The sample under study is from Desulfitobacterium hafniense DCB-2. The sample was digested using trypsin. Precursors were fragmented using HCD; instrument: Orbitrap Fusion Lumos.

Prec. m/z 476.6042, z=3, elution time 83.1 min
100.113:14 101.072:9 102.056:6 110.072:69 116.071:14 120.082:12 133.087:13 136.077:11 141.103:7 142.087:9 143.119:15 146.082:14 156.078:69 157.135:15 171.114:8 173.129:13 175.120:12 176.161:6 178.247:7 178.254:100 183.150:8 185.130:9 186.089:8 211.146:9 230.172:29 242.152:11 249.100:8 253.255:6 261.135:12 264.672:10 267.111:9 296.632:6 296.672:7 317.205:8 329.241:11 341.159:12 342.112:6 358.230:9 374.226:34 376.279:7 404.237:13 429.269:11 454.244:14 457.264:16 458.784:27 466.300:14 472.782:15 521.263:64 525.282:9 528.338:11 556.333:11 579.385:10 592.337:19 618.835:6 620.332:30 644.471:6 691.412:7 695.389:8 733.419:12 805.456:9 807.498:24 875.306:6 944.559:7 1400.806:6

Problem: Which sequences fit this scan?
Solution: {"[TMT6plex]-SGM[Oxidation]VIAVAIGQH": "99%"}

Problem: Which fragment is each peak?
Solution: 101.072: immonium Q | 110.072: immonium H | 156.078: y1 | 230.172: tag ion | 242.152: internal AVA | 267.111: y2-NH3 | 317.205: b1 | 341.159: y3 | 374.226: b2 | 454.244: y4 | 457.264: b3-CH4SO | 521.263: b3 | 525.282: y5 | 556.333: b4-CH4SO | 592.337: a4 | 620.332: b4 | 695.389: y7 | 733.419: b5